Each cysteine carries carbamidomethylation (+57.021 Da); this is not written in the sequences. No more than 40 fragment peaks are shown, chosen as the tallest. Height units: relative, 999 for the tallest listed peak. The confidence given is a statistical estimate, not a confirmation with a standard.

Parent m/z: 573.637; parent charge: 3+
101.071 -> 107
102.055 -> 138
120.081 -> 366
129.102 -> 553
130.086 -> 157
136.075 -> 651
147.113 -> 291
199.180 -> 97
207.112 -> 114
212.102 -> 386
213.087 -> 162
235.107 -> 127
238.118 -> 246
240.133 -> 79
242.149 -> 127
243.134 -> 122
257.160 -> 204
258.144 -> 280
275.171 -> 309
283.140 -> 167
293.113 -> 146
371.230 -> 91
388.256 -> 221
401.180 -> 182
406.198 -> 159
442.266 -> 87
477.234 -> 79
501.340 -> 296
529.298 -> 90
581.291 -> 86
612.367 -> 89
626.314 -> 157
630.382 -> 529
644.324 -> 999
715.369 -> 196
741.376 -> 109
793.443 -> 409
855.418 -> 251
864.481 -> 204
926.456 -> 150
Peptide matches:
1) KLEASDPNAYELIQK	0.99
Molecular formula: C76H123N19O26
Explained intensity: 86%
Protein match: Cilia- and flagella-associated protein 58 (CFAP58, Q5T655)
Marked peaks: {"147.113": "y1", "275.171": "y2", "388.256": "y3", "501.340": "y4", "630.382": "y5", "793.443": "y6", "864.481": "y7", "371.230": "b3", "442.266": "b4", "529.298": "b5", "644.324": "b6", "741.376": "b7", "855.418": "b8", "926.456": "b9", "129.102": "y1-H2O", "130.086": "y1-NH3", "257.160": "y2-H2O", "258.144": "y2-NH3", "612.367": "y5-H2O", "626.314": "b6-H2O", "207.112": "int. AY-CO", "212.102": "int. PN", "213.087": "int. DP", "235.107": "int. AY", "242.149": "int. IQ", "243.134": "int. LE", "283.140": "int. PNA", "293.113": "int. YE", "406.198": "int. YEL", "477.234": "int. AYEL", "101.071": "immonium Q", "102.055": "immonium E", "136.075": "immonium Y"}

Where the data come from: The sample derives from Homo sapiens. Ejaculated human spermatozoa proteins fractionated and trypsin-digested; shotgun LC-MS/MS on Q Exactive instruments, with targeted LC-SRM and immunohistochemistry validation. The sample: material: ejaculated spermatozoa. Digestion: trypsin. The spectra were recorded with HCD fragmentation.